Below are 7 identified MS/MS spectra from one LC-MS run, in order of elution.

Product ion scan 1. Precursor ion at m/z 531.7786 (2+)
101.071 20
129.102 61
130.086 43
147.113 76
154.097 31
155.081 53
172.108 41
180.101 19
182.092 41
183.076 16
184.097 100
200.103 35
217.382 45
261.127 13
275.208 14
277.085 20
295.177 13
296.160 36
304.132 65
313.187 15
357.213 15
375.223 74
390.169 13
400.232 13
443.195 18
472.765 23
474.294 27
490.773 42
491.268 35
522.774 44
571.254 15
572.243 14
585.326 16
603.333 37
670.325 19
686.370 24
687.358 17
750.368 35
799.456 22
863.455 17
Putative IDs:
1. QALM[+15.9949]EVK[+100.0160]K (99%)
Cleavages seen: 6 of 7 | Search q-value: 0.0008 | From protein: Hexokinase-1 (Hk1, P17710) | Species: Mus musculus | Order taken from the database: Q1-A2
Interpreted peaks: 101.071 a1; 129.102 y1-H2O; 130.086 y1-NH3; 147.113 y1; 172.108 a2; 182.092 b2-H2O; 183.076 b2-NH3; 200.103 b2; 261.127 internal-LM[+15.9949]; 277.085 internal-M[+15.9949]E; 295.177 b3-H2O; 296.160 b3-NH3; 313.187 b3; 357.213 y2-H2O; 375.223 y2; 390.169 internal-LM[+15.9949]E; 443.195 b4-NH3; 474.294 y3; 522.774 prec-H2O^2; 571.254 b5-H2O; 572.243 b5-NH3; 585.326 y4-H2O; 603.333 y4; 670.325 b6-H2O; 686.370 y5-CH4SO; 750.368 y5; 799.456 y6-CH4SO; 863.455 y6

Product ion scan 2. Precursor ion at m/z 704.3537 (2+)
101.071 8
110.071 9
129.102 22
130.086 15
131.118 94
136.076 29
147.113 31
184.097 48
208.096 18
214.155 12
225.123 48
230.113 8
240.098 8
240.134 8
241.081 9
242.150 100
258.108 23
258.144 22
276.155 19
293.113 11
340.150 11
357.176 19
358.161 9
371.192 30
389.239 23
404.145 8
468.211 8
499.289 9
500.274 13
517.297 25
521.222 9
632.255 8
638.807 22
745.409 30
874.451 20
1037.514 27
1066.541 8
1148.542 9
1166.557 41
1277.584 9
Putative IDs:
1. IQEYEK[+100.0160]QLEK (99%)
Cleavages seen: 8 of 9 | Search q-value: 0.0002 | From protein: ATP synthase peripheral stalk subunit d, mitochondrial (Atp5pd, Q9DCX2) | Species: Mus musculus | Order taken from the database: I1-Q2
Interpreted peaks: 101.071 imm Q; 129.102 y1-H2O; 130.086 y1-NH3; 136.076 imm Y; 147.113 y1; 214.155 a2; 225.123 b2-NH3; 230.113 internal-QE-CO; 240.098 internal-QE-H2O; 242.150 b2; 258.108 internal-QE; 258.144 y2-H2O; 276.155 y2; 293.113 internal-EY; 340.150 internal-EK[+100.0160]-H2O; 357.176 internal-K[+100.0160]Q; 358.161 internal-EK[+100.0160]; 371.192 b3; 389.239 y3; 499.289 y4-H2O; 500.274 y4-NH3; 517.297 y4; 521.222 internal-YEK[+100.0160]; 638.807 y9-H2O^2; 745.409 y5; 874.451 y6; 1037.514 y7; 1148.542 y8-H2O; 1166.557 y8; 1277.584 y9-NH3

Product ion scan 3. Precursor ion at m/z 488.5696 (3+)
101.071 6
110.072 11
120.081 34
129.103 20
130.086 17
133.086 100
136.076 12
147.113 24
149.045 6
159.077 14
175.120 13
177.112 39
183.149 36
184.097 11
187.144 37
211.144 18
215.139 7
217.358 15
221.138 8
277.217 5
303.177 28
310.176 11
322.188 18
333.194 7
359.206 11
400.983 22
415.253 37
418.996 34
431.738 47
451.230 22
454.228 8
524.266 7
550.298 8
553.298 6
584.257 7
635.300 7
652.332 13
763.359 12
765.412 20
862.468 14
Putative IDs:
1. DAK[+100.0160]HTNFVEFR (90%)
Cleavages seen: 4 of 10 | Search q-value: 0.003 | From protein: AP-2 complex subunit sigma (Ap2s1, P62743) | Species: Mus musculus | Order taken from the database: D1-F7
Interpreted peaks: 110.072 imm H; 120.081 imm F; 159.077 a2; 175.120 y1; 322.188 y2; 451.230 y3; 550.298 y4

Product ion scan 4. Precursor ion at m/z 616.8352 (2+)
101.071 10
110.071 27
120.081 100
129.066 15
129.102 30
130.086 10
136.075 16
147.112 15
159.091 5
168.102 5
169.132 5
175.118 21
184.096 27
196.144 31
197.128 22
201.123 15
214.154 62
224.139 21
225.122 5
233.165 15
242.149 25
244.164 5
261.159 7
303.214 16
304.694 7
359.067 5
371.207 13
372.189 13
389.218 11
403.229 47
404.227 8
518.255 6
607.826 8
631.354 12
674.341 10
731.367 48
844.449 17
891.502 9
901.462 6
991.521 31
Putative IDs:
1. QIFLGGVDK[+100.0160]R (99%)
Cleavages seen: 7 of 9 | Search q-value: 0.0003 | From protein: ADP/ATP translocase 2 (Slc25a5, P51881) | Species: Mus musculus | Order taken from the database: Q1-I2, G6-V7
Interpreted peaks: 101.071 a1; 120.081 imm F; 175.118 y1; 214.154 a2; 224.139 b2-H2O; 225.122 b2-NH3; 233.165 internal-IF-CO; 242.149 b2; 261.159 internal-IF; 371.207 b3-H2O; 372.189 b3-NH3; 389.218 b3; 403.229 y2; 518.255 y3; 607.826 prec-H2O^2; 674.341 y5; 731.367 y6; 844.449 y7; 991.521 y8

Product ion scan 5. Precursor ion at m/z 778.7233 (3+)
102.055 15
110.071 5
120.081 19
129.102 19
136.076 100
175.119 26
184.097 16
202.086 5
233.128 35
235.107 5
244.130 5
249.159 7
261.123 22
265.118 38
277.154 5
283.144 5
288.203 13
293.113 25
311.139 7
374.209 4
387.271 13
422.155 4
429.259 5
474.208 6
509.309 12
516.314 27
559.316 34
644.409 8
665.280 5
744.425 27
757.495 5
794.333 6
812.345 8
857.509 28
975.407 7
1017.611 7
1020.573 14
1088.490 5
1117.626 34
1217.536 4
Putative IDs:
1. YEEDKFYLEPYLK[+100.0160]EVIR (99%)
Cleavages seen: 14 of 16 | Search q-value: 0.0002 | From protein: Cytochrome b-c1 complex subunit 7 (Uqcrb, Q9D855) | Species: Mus musculus | Order taken from the database: Y1-E2, D4-K5
Interpreted peaks: 102.055 imm E; 120.081 imm F; 136.076 imm Y; 175.119 y1; 233.128 internal-PY-CO; 244.130 internal-DK; 249.159 internal-YL-CO; 261.123 internal-PY; 265.118 a2; 277.154 internal-YL; 283.144 internal-FY-CO; 288.203 y2; 293.113 b2; 311.139 internal-FY; 374.209 internal-PYL; 387.271 y3; 422.155 b3; 429.259 y6^2; 516.314 y4; 559.316 y8^2; 665.280 b5; 744.425 y5; 794.333 b6-H2O; 812.345 b6; 857.509 y6; 975.407 b7; 1020.573 y7; 1088.490 b8; 1117.626 y8; 1217.536 b9

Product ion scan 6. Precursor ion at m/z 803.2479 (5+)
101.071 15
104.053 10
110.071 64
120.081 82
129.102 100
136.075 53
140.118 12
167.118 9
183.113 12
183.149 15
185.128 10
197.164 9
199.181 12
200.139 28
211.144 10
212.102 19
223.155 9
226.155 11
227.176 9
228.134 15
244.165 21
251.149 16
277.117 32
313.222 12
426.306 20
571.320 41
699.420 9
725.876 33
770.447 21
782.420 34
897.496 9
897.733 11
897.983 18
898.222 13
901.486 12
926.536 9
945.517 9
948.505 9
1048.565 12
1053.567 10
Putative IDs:
1. KAILPAVHFNRPFLFVIYHTSAQSILFMAKVNNPK (90%)
Cleavages seen: 9 of 34 | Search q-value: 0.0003 | From protein: Serine protease inhibitor A3K (Serpina3k, P07759) | Species: Mus musculus | Order taken from the database: K1-A2, P5-L26, V31-N33, P34-K35
Interpreted peaks: 101.071 imm Q; 104.053 imm M; 110.071 imm H; 120.081 imm F; 129.102 y1-H2O; 136.075 imm Y; 183.113 b2-NH3; 183.149 internal-LP-CO; 185.128 internal-AI; 199.181 internal-IL-CO; 200.139 b2; 211.144 internal-LP; 212.102 internal-NP; 226.155 y2-H2O; 227.176 internal-IL; 244.165 y2; 313.222 b3; 426.306 b4; 571.320 y5; 699.420 y6; 770.447 y7; 901.486 y8; 1048.565 y9

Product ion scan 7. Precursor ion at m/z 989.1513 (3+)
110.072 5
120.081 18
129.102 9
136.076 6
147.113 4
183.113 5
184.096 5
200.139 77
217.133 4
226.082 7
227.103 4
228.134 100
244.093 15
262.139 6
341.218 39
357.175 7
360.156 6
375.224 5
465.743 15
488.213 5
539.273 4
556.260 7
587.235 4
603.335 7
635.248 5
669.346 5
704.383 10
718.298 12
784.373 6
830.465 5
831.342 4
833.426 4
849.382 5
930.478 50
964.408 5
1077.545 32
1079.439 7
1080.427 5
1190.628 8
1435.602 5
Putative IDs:
1. NIIPFDQM[+15.9949]TIDDLNEIFPETK[+100.0160]LDK (90%)
Cleavages seen: 11 of 23 | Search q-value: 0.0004 | From protein: ATP synthase peripheral stalk subunit d, mitochondrial (Atp5pd, Q9DCX2) | Species: Mus musculus | Order taken from the database: N1-I2, P4-E15
Interpreted peaks: 120.081 imm F; 129.102 y1-H2O; 147.113 y1; 200.139 a2; 227.103 internal-PE; 228.134 b2; 244.093 internal-DQ; 262.139 y2; 341.218 b3; 357.175 internal-LNE; 360.156 internal-PFD; 375.224 y3; 465.743 y7^2; 488.213 internal-PFDQ; 539.273 y8^2; 556.260 internal-PETK[+100.0160]; 603.335 y4; 635.248 internal-PFDQM[+15.9949]; 669.346 internal-PETK[+100.0160]L; 704.383 y5; 784.373 internal-PETK[+100.0160]LD; 833.426 y6; 930.478 y7; 1077.545 y8; 1190.628 y9

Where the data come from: This sample is of Mus musculus origin. The sample: strain: C57BL/6; material: brain tissue; treatment: sham (saline injection); time: 3 days after surgery; extract: succinyllysine-enriched peptides. Peptides were produced with trypsin as the protease. Instrument: Q Exactive HF; fragmentation: HCD.